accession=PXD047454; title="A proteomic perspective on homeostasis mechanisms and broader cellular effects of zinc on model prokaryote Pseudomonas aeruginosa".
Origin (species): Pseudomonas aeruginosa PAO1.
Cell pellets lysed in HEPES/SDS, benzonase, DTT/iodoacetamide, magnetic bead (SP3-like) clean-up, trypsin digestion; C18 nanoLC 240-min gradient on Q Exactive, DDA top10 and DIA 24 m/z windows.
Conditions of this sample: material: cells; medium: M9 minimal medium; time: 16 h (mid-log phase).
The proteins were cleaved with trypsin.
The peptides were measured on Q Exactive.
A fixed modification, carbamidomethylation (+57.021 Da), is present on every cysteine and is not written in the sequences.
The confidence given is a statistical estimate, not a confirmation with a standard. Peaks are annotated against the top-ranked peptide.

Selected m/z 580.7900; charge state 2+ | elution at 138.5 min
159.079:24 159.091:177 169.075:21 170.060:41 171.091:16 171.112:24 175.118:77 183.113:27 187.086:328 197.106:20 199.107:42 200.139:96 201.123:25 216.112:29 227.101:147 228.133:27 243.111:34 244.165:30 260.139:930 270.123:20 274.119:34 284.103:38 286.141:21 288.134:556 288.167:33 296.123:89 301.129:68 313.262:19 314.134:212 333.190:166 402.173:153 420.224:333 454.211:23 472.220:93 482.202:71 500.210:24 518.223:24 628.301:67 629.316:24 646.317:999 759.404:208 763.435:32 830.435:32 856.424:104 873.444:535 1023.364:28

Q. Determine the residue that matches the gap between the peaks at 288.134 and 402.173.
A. A difference of 114.039 is observed; it matches asparagine (N), residue mass 114.043.

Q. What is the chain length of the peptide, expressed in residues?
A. Residues: 9.

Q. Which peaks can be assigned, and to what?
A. y2 +WK (333.190), y3 +S (420.224), y5 +PE (646.317), y6 +L (759.404), y7 +N (873.444), b2 +TW (288.134), b3 +N (402.173), y5-H2O (628.301), y7-NH3 (856.424), b2-H2O (270.123), a2 (260.139), PE-CO internal (199.107), NL-CO internal (200.139), PE internal (227.101), NL internal (228.133), SW internal (274.119), PES-H2O internal (296.123), WN internal (301.129), PES internal (314.134), PESW internal (500.210), W immonium (159.091)

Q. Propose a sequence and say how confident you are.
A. TWNLPESWK - 0.99

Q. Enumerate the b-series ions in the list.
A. b2 and b3.

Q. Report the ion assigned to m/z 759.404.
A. Ion: y6. m/z: 759.404. Corresponds to the last 6 residues (LPESWK), charge 1+.

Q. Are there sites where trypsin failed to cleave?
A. Count: 0.